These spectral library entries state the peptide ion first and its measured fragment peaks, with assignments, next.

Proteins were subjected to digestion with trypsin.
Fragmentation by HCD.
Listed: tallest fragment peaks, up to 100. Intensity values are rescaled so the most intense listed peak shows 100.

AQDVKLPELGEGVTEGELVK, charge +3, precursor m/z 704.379
147.113	17	y1+
159.076	3	internal GE-CO
166.050	7	?
171.112	4	internal LG
172.108	3	a2+
183.076	19	b2-NH3+
185.092	10	?
187.071	18	internal GE
187.108	2	?
199.107	3	internal PE-CO
200.103	32	b2+
203.102	2	internal TE-CO
213.087	9	internal TE-H2O
227.101	13	internal PE
228.170	2	y2-H2O+
231.097	3	internal TE
234.144	9	?
240.134	2	?
244.093	13	internal QD
246.182	11	y2+
284.123	7	?
298.103	8	b3-NH3+
300.156	9	internal ELG
315.130	26	b3+
315.166	6	?
325.187	2	?
340.186	12	internal LPE
343.200	3	internal DVK
359.265	10	y3+
369.177	6	?
386.203	9	a4+
388.213	6	y7++
397.211	2	internal PELG
414.199	11	b4+
417.164	8	internal TEGE
429.197	2	internal ELGE
438.273	3	?
456.283	16	internal DVKL
468.284	2	internal KLPE
512.235	2	?
526.248	5	internal PELGE
530.244	6	?
545.329	34	y5+
573.253	3	?
581.369	3	?
583.279	2	?
590.816	4	b11++
611.307	3	?
619.315	3	b12++
627.382	2	a6+
629.316	6	?
637.367	9	b6-H2O+
638.379	2	?
639.338	3	?
655.377	27	b6+
666.998	2	?
674.369	19	y6+
682.367	3	?
686.340	3	?
710.381	2	b14-H2O++
712.402	3	?
719.880	3	y14-H2O++
728.885	3	y14++
767.435	2	?
768.396	3	?
775.418	100	y7+
785.402	3	?
795.449	4	?
824.454	6	?
841.420	2	?
853.478	3	a8+
854.498	2	?
863.471	2	b8-H2O+
871.440	6	?
874.493	19	y8+
881.471	32	b8+
883.488	3	?
914.951	8	?
916.439	3	?
931.508	53	y9+
938.486	3	?
950.468	2	?
950.978	6	?
956.507	3	y18++
981.527	6	?
994.557	10	b9+
1038.555	7	?
1042.531	3	y10-H2O+
1051.567	7	b10+
1052.583	3	?
1060.560	8	y10+
1082.532	2	?
1099.559	3	y11-H2O+
1117.579	28	y11+
1180.617	2	b11+
1190.217	2	?
1230.652	7	y12+
1237.646	11	b12+
1456.750	23	y14+
1459.774	3	?
Estimated probability: 0.99

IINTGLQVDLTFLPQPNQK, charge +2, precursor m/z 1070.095
147.113	2	y1+
159.090	1	?
172.476	1	?
183.149	2	?
187.144	2	?
198.088	2	internal NT-H2O
199.180	14	a2+
200.139	1	internal IN-CO
212.102	3	internal PN
216.098	16	internal NT
226.119	7	internal PQ
227.174	4	b2+
228.134	4	internal IN
230.114	1	?
242.150	3	internal LQ
254.149	2	internal TGL-H2O
255.108	2	internal NTG-H2O
257.161	2	y2-H2O+
258.113	1	?
258.144	4	y2-NH3+
272.161	3	internal TGL
273.120	7	internal NTG
275.172	2	y2+
284.199	2	?
329.182	2	internal INT
333.211	2	?
339.239	2	?
340.161	4	internal QPN
341.183	2	?
341.219	8	b3+
368.192	3	?
369.180	3	?
386.203	13	internal INTG
400.219	2	internal TGLQ
468.254	3	y4-H2O+
469.241	14	y4-NH3+
471.298	3	?
481.278	4	b5-H2O+
482.266	4	b5-NH3+
486.267	100	y4+
486.338	3	?
499.286	16	b5+
514.266	4	?
565.281	3	?
595.347	3	b6-NH3+
596.311	7	?
597.298	3	y5-NH3+
610.307	3	?
612.375	3	b6+
614.326	2	y5+
627.345	3	?
661.390	3	?
676.343	3	?
689.388	2	?
694.353	9	y6-NH3+
703.688	2	?
708.398	2	?
709.395	3	?
711.377	100	y6+
722.414	2	b7-H2O+
723.404	4	b7-NH3+
740.431	3	b7+
824.471	23	y7+
825.464	14	?
954.520	3	b9+
969.538	2	?
971.539	12	y8+
1023.538	2	?
1072.576	17	y9+
1185.655	11	y10+
1282.675	3	y11-H2O+
1300.684	22	y11+
1301.690	25	y11+ 13C
1357.611	3	?
1361.670	4	?
1362.702	3	?
1387.666	3	?
1399.765	16	y12+
1400.759	18	y12+ 13C
1415.742	2	?
1510.777	8	y13-NH3+
1511.781	8	y13-NH3+ 13C
1527.807	10	y13+
1528.812	11	y13+ 13C
1697.940	3	y15+
Estimated probability: 0.99